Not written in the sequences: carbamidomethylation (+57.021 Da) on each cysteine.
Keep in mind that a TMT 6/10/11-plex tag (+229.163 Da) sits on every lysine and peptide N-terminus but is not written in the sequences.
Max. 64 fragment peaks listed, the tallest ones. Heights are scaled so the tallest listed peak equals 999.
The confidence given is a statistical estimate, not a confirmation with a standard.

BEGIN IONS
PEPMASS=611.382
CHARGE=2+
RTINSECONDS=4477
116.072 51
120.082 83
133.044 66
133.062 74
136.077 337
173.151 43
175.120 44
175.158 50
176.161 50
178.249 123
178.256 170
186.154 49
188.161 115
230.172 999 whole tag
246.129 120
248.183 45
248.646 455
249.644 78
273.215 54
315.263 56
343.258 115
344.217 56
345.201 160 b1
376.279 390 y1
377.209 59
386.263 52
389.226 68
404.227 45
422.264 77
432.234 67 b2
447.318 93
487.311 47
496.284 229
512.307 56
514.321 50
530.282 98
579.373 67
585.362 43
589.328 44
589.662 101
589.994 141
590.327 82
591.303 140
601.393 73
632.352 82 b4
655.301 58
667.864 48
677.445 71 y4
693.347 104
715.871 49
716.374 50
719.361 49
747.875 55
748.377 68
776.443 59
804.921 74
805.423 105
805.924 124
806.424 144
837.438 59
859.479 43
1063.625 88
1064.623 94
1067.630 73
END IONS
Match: DSISLTK
Assignment confidence: 90%
Molecular formula: C48[13C]8H98N10[15N]2O17 | Share of listed intensity explained: 26% | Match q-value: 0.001 | Protein's organism: Desulfitobacterium hafniense | Measured neutral mass: 1220.749 Da | Residues whose order the peaks leave open: L5-T6

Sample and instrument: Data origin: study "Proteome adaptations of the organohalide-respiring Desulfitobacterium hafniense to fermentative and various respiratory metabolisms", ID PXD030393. The biological material was derived from Desulfitobacterium hafniense DCB-2. Conditions of this sample: strain: DCB-2; material: cells; extract: OFF-Gel peptide fraction; fraction: 06. Peptides were produced with trypsin as the protease. For these measurements the instrument was Orbitrap Fusion Lumos and fragmentation was done by HCD.